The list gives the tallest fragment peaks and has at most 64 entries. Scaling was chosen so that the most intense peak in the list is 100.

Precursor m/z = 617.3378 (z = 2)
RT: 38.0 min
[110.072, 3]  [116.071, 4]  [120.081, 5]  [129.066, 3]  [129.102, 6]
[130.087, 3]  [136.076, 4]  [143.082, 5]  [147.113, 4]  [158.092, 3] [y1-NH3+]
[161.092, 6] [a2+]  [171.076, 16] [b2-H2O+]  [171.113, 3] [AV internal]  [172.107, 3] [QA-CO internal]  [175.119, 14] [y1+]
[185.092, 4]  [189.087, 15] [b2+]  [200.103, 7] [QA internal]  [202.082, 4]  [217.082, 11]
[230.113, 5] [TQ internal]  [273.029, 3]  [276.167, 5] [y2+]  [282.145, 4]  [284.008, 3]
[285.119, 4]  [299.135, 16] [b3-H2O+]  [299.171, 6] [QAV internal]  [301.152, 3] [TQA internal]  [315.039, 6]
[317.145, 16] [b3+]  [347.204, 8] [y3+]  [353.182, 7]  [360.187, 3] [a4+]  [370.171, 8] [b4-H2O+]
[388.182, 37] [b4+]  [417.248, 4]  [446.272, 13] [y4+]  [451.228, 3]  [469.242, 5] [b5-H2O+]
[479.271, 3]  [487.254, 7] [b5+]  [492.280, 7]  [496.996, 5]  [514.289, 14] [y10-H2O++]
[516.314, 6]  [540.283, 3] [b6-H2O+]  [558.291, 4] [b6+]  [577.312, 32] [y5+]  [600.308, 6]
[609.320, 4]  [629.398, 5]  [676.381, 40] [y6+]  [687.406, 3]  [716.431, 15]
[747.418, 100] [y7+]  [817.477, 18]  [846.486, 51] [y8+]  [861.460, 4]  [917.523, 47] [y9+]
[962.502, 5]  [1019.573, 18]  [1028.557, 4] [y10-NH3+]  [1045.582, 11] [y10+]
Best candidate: STQAVAVMVATR, probability 99%
Mods: none | Formula: C51H92N16O17S | Calculated monoisotopic mass: 1232.6547 Da | Mass error: +5.1 ppm | Intensity explained: 73% | Backbone bonds with an ion: 10 of 11 | Organism: Homo sapiens | Measured neutral mass: 1232.661 Da | Residues whose order the peaks leave open: S1-T2

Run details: Source species: Homo sapiens. The fragments were produced by HCD.